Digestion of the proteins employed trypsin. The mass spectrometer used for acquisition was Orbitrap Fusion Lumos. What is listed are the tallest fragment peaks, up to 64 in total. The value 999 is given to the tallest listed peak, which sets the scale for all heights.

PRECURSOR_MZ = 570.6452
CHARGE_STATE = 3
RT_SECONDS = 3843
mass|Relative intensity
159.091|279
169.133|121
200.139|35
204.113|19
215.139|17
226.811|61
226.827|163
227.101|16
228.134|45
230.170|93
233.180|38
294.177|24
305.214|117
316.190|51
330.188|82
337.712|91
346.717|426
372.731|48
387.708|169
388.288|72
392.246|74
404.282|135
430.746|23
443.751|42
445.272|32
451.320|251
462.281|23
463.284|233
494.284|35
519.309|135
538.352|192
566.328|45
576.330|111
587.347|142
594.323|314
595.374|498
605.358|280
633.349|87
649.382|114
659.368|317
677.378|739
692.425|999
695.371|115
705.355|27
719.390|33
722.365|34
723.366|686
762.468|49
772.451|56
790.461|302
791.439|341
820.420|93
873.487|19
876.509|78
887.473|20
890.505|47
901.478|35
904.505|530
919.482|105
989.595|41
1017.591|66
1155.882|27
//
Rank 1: [TMTpro]-SAMEPVWN[Ammonia-loss]GK[TMTpro] (75%); else something else (25%)
Neutral mass: 1708.914 Da
Matched peaks: 159.091 = imm. W | 305.214 = tag ion | 387.708 = y4-NH3^2 | 392.246 = b1 | 445.272 = b2-H2O | 451.320 = y1 | 463.284 = b2 | 494.284 = y6^2 | 566.328 = a3 | 587.347 = y3-H2O | 594.323 = b3 | 605.358 = y3 | 695.371 = a4 | 705.355 = b4-H2O | 723.366 = b4 | 791.439 = y4 | 820.420 = b5 | 873.487 = y5-NH3 | 890.505 = y5 | 901.478 = b6-H2O | 919.482 = b6